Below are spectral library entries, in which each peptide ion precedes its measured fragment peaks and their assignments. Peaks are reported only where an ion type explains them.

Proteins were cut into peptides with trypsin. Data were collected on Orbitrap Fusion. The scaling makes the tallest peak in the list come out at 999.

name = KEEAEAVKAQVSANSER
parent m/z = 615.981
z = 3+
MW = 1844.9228
m/z & int & Annotation \\
175.118 & 115 & y_1+ \\
187.107 & 81 & internal-VS \\
200.102 & 516 & internal-AQ \\
240.133 & 211 & b_2-H2O+ \\
299.170 & 157 & internal-AQV \\
332.156 & 682 & y_6++ \\
436.712 & 97 & y_8-H2O++ \\
458.220 & 104 & b_4+ \\
470.248 & 81 & b_9-NH3++ \\
478.752 & 100 & b_9++ \\
505.240 & 146 & y_4+ \\
576.270 & 203 & y_5+ \\
592.320 & 137 & b_11++ \\
594.819 & 183 & y_11++ \\
609.973 & 112 & p-H2O+++ \\
610.304 & 394 & p-NH3+++ \\
630.340 & 213 & y_12++ \\
663.303 & 999 & y_6+ \\
730.375 & 371 & y_14++ \\
757.370 & 567 & b_7+ \\
762.369 & 568 & y_7+ \\
794.899 & 598 & y_15++ \\
850.908 & 118 & y_16-NH3++ \\
859.412 & 592 & y_16++ \\
885.471 & 138 & b_8+ \\
890.431 & 383 & y_8+ \\
961.460 & 398 & y_9+ \\
//
Chance of being right: 99%

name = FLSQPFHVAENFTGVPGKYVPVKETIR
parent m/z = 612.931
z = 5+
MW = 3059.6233
m/z & int & Annotation \\
175.118 & 39 & y_1+ \\
233.164 & 486 & a_2+ \\
261.159 & 138 & b_2+ \\
283.176 & 74 & internal-PGK \\
421.759 & 72 & y_7++ \\
446.237 & 50 & internal-PGKY \\
462.941 & 230 & y_12+++ \\
481.253 & 47 & internal-PFHV \\
518.291 & 42 & y_4+ \\
545.304 & 125 & internal-PGKYV \\
635.816 & 45 & b_11++ \\
645.379 & 74 & y_11++ \\
693.907 & 999 & y_12++ \\
771.951 & 168 & y_14++ \\
781.094 & 90 & y_21+++ \\
822.476 & 169 & y_15++ \\
842.505 & 288 & y_7+ \\
862.459 & 116 & y_23+++ \\
862.799 & 240 & y_23+++ iso1 \\
941.573 & 78 & y_8+ \\
1053.060 & 41 & y_19++ \\
1104.638 & 75 & y_9+ \\
//
Chance of being right: 99%

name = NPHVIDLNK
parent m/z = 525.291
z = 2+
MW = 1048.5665
m/z & int & Annotation \\
110.071 & 78 & immonium H \\
129.102 & 217 & y_1-H2O+ \\
130.086 & 45 & y_1-NH3+ \\
147.112 & 117 & y_1+ \\
184.108 & 31 & a_2+ \\
195.076 & 49 & b_2-NH3+ \\
209.139 & 82 & internal-HV-CO \\
212.102 & 20 & b_2+ \\
235.117 & 42 & internal-PH \\
237.134 & 143 & internal-HV \\
244.128 & 31 & y_2-NH3+ \\
261.155 & 58 & y_2+ \\
331.151 & 72 & b_3-H2O+ \\
332.136 & 18 & b_3-NH3+ \\
334.184 & 14 & internal-PHV \\
349.161 & 29 & b_3+ \\
350.218 & 30 & internal-HVI \\
374.239 & 110 & y_3+ \\
411.232 & 18 & y_7-NH3++ \\
419.742 & 999 & y_7++ \\
431.205 & 14 & b_4-NH3+ \\
448.225 & 23 & b_4+ \\
465.245 & 107 & internal-HVID \\
468.268 & 106 & y_8++ \\
489.263 & 41 & y_4+ \\
516.285 & 97 & p-H2O++ \\
516.779 & 188 & p-NH3++ \\
602.350 & 165 & y_5+ \\
658.332 & 24 & b_6-H2O+ \\
659.319 & 19 & b_6-NH3+ \\
676.340 & 25 & b_6+ \\
701.418 & 158 & y_6+ \\
771.415 & 14 & b_7-H2O+ \\
789.418 & 20 & b_7+ \\
838.479 & 86 & y_7+ \\
886.445 & 18 & b_8-NH3+ \\
//
Chance of being right: 99%

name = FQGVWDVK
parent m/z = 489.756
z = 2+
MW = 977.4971
m/z & int & Annotation \\
120.081 & 999 & immonium F \\
129.102 & 123 & y_1-H2O+ \\
130.086 & 52 & y_1-NH3+ \\
147.113 & 123 & y_1+ \\
159.092 & 56 & immonium W \\
228.171 & 41 & y_2-H2O+ \\
246.181 & 391 & y_2+ \\
248.139 & 21 & a_2+ \\
259.108 & 185 & b_2-NH3+ \\
276.134 & 301 & b_2+ \\
285.155 & 13 & internal-QGV \\
302.114 & 135 & internal-WD \\
333.156 & 82 & b_3+ \\
343.194 & 16 & y_3-H2O+ \\
361.208 & 127 & y_3+ \\
401.183 & 44 & internal-VWD \\
404.229 & 35 & a_4+ \\
407.216 & 70 & y_7-H2O++ \\
432.222 & 15 & b_4+ \\
458.204 & 144 & internal-GVWD \\
481.247 & 28 & p-NH3++ \\
529.277 & 51 & y_4-H2O+ \\
547.288 & 161 & y_4+ \\
646.355 & 37 & y_5+ \\
703.377 & 814 & y_6+ \\
813.427 & 17 & y_7-H2O+ \\
814.410 & 186 & y_7-NH3+ \\
831.437 & 55 & y_7+ \\
//
Chance of being right: 99%